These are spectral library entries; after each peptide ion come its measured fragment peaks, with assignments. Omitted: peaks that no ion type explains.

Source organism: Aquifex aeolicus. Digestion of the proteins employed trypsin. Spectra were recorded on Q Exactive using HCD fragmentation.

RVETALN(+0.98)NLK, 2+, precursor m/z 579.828
200.139 9 internal NL-CO
228.134 6 internal NL
230.076 17 internal N(+0.98)N
242.186 4 y2-H2O
260.197 42 y2
335.698 5 b6++
343.162 6 internal LN(+0.98)N
357.214 12 y3-NH3
374.238 38 y3
385.218 13 b3
472.242 6 y4-NH3
486.271 6 b4
489.266 30 y4
506.779 8 b9++
557.306 35 b5
570.823 19 prec-H2O++
571.316 41 prec-NH3++
602.357 5 y5
642.390 21 a6
670.387 57 b6
785.415 81 b7
871.462 8 a8
882.434 15 b8-NH3
899.456 100 b8
903.474 5 y8
984.545 34 y9-H2O
1012.540 25 b9
Estimated confidence: confident, 99%

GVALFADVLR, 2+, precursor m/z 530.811
157.097 42 b2
157.134 20 internal AL-CO
158.091 2 y1-NH3
171.112 3 internal VA
175.119 15 y1
185.128 9 internal AL
185.164 2 internal VL-CO
191.117 5 internal FA-CO
200.139 1 a3
213.159 2 internal VL
219.113 4 internal FA
228.134 51 b3
233.165 7 internal LF-CO
261.160 3 internal LF
271.176 3 y2-NH3
288.203 4 y2
313.224 5 a4
332.198 2 internal ALF
334.140 4 internal FAD
341.220 4 b4
360.704 2 y6++
387.271 20 y3
399.223 2 internal ADVL
433.210 3 internal FADV
502.298 14 y4
573.336 48 y5
703.383 2 y6-NH3
720.404 100 y6
833.489 33 y7
904.524 44 y8
Estimated confidence: confident, 99%

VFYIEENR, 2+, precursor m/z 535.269
175.119 27 y1
219.149 53 a2
247.144 30 b2
289.161 13 y2
410.207 6 b3
418.207 9 y3
547.247 36 y4
660.330 40 y5
823.393 100 y6
Estimated confidence: confident, 99%

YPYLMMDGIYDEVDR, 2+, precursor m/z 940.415
158.091 2 y1-NH3
175.119 41 y1
217.136 4 internal LM-CO
233.128 68 a2
245.131 4 internal LM
249.159 11 internal YL-CO
261.123 99 b2
273.119 2 y2-NH3
277.154 11 internal YL
286.140 2 internal DGI
290.144 5 y2
374.207 57 internal PYL
378.115 2 internal MMD
389.213 9 y3
406.174 6 b3-H2O
408.143 2 internal YDE
408.196 5 internal YLM
424.186 53 b3
449.204 2 internal DGIY
500.251 2 y4-H2O
505.247 18 internal PYLM
509.276 23 a4
518.256 30 y4
537.270 30 b4
633.283 10 y5
636.288 6 internal PYLMM
640.315 8 a5
668.311 13 b5
751.315 7 internal PYLMMD
771.355 2 a6
796.346 30 y6
799.350 5 b6
858.884 13 y14++
909.432 8 y7
914.378 9 b7
966.451 82 y8
971.404 2 b8
1063.469 2 y9-H2O
1081.478 59 y9
1194.508 2 y10-H2O
1212.519 90 y10
1325.559 3 y11-H2O
1343.559 100 y11
1456.641 56 y12
1619.709 39 y13
1716.754 4 y14
Estimated confidence: confident, 99%

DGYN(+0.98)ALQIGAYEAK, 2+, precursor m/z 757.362
200.139 6 y2-H2O
218.149 25 y2
242.150 17 internal LQ
265.119 6 internal YE-CO
279.095 5 internal YN(+0.98)
292.131 11 internal GAY
293.113 7 internal YE
300.157 6 internal N(+0.98)AL
308.126 7 a3
329.182 16 y3-H2O
336.118 20 b3
347.193 13 y3
350.134 11 internal YN(+0.98)A
421.171 8 internal GAYE
428.214 10 internal N(+0.98)ALQ
431.229 7 y8-H2O++
494.187 13 a5
504.167 9 b5-H2O
510.252 27 y4
522.182 20 b5
581.295 15 y5
638.314 100 y6
671.341 7 y12++
733.383 6 y7-H2O
751.397 82 y7
763.329 8 b7
861.448 11 y8-H2O
862.434 42 y8-NH3
879.456 50 y8
992.542 94 y9
1063.578 22 y10
1178.609 73 y11
Estimated confidence: confident, 99%

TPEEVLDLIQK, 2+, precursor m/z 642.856
171.113 59 a2
181.097 9 b2-H2O
199.107 71 b2
257.161 33 y2-H2O
258.144 49 y2-NH3
275.171 46 y2
310.139 13 b3-H2O
328.150 20 b3
342.202 15 internal EVL
356.146 32 internal PEE
358.161 9 internal EEV
388.254 21 y3
429.199 9 a4
455.212 24 internal PEEV
457.189 34 b4
501.338 35 y4
528.269 10 a5
556.261 24 b5
583.329 13 y10-H2O++
592.332 100 y10++
616.370 35 y5
633.847 10 prec-H2O++
669.349 7 b6
729.451 69 y6
784.366 28 b7
828.518 59 y7
879.448 13 b8-H2O
897.452 20 b8
957.564 64 y8
1068.596 10 y9-H2O
1086.603 76 y9
1183.657 12 y10
Estimated confidence: confident, 99%